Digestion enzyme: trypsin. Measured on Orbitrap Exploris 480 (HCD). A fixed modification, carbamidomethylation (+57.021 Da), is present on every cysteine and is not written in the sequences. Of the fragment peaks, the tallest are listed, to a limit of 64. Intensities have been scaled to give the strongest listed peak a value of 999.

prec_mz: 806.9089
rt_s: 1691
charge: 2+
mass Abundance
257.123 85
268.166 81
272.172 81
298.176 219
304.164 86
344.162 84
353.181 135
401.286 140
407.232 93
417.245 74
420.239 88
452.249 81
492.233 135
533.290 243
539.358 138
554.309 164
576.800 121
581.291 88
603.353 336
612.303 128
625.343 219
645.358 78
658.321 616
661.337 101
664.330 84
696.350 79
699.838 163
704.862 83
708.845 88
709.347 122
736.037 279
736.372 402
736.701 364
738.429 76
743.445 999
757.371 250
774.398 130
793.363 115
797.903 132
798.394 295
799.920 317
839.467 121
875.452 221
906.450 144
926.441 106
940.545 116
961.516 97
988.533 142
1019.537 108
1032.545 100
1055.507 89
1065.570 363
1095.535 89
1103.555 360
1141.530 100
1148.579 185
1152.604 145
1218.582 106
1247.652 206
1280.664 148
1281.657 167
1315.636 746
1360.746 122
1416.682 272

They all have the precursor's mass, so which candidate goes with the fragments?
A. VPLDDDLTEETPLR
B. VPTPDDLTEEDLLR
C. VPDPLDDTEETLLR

Result: B, VPTPDDLTEEDLLR. b and y ions that find a matching peak: 3 for A, 13 for B and 4 for C.

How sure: confident, 99%
Marked peaks: 401.286 [y3]; 645.358 [y5]; 774.398 [y6]; 875.452 [y7]; 988.533 [y8]; 1103.555 [y9]; 1218.582 [y10]; 1315.636 [y11]; 658.321 [y11++]; 1416.682 [y12]; 708.845 [y12++]; 757.371 [y13++]; 298.176 [b3]; 699.838 [y12-H2O++]; 797.903 [prec-H2O++]; 798.394 [prec-NH3++]; 709.347 [y12++ 13C]